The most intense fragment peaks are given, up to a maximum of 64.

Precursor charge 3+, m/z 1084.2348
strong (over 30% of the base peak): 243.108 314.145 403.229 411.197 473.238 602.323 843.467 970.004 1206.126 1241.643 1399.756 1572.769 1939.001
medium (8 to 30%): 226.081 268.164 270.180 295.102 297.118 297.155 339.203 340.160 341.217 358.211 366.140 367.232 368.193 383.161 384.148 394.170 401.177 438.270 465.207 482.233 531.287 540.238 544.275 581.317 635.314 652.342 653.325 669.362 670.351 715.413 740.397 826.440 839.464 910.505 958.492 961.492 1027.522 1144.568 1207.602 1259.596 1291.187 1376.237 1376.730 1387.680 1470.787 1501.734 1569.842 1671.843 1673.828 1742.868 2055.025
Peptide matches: {"NGAASVGLVAPLFDPVAVANKDWDQIAQNAAK": "99%"}
PTMs: none
Elemental formula: C145H228N40O45
Mass error: +1.3 ppm
Intensity explained: 72%
Order not shown by the fragments: N1-A3, G7-L8, P11-F13, P15-V16, N29-K32
Peak annotations:
226.081,b3-NH3
243.108,b3
268.164,internal-VAP
270.180,internal-VGL
297.118,b4-NH3
314.145,b4
341.217,internal-GLVA
358.211,y7++
367.232,internal-PVAV
384.148,b5-NH3
401.177,b5
403.229,y4
438.270,internal-PVAVA
473.238,internal-PLFD
482.233,b6-H2O
531.287,y5
540.238,b7-NH3
602.323,y6
652.342,b8-H2O
653.325,b8-NH3
669.362,internal-PLFDPV
670.351,b8
715.413,y7
826.440,y8-NH3
843.467,y8
958.492,y9
961.492,y18-NH3++
970.004,y18++
1027.522,y19++
1144.568,y10
1206.126,y22++
1241.643,y23++
1259.596,y11
1376.237,y26++
1376.730,y26++ isotope
1387.680,y12
1501.734,y13
1572.769,y14
1671.843,y15
1742.868,y16
1939.001,y18

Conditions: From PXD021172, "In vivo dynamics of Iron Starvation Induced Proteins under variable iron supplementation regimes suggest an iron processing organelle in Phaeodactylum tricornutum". The sample was obtained from Phaeodactylum tricornutum. Recorded for this sample: material: cells. Proteolysis: trypsin. Instrument for these spectra: Q Exactive Plus.